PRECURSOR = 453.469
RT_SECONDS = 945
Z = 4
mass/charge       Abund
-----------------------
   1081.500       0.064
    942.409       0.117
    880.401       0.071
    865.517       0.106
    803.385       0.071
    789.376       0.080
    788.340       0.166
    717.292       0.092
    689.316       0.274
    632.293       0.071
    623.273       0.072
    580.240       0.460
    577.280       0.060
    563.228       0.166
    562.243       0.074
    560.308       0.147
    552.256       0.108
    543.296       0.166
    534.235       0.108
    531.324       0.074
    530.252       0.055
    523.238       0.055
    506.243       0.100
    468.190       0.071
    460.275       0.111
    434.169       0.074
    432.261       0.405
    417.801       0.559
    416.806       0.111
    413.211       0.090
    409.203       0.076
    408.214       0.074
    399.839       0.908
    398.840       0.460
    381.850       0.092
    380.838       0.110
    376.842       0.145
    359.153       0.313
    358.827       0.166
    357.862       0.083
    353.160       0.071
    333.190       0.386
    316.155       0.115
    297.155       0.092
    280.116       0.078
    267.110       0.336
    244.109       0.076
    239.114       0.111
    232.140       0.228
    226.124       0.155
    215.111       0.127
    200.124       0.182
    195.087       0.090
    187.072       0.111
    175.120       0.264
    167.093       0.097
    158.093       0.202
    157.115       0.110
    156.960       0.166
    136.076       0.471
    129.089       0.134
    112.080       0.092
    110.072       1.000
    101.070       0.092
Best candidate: HEQGAGHAATGYAQVTGR (99%)
Modifications: none | Elemental formula: C75H115N27O26 | Matched intensity: 49% | Bond coverage: 9 of 17 | From protein: Acetolactate synthase large subunit (ilvB, P42463) | Residues: 72-89 | Protein's organism: Corynebacterium glutamicum | Measured neutral mass: 1809.847 Da | Order taken from the database: H1-E2, Q3-G6, A9-A13
What each peak is: 101.070 = imm. Q | 110.072 = imm. H | 136.076 = imm. Y | 158.093 = y1-NH3 | 167.093 = int. GH-CO | 175.120 = y1 | 195.087 = int. GH | 215.111 = y2-NH3 | 232.140 = y2 | 239.114 = a2 | 267.110 = b2 | 316.155 = y3-NH3 | 333.190 = y3 | 359.153 = b7++ | 432.261 = y4 | 543.296 = y5-NH3 | 560.308 = y5 | 562.243 = b6-H2O | 563.228 = b6-NH3 | 580.240 = b6 | 717.292 = b7 | 788.340 = b8 | 942.409 = b10-H2O

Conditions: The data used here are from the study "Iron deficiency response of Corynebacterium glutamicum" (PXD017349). The sample is from Corynebacterium glutamicum ATCC 13032. Sample details: strain: ATCC 13032; genotype: wild type; material: cells; medium: glucose minimal medium; time: late exponential phase; treatment: regular iron; dose: 36 µM iron. Proteolysis: trypsin. Run on TripleTOF 6600.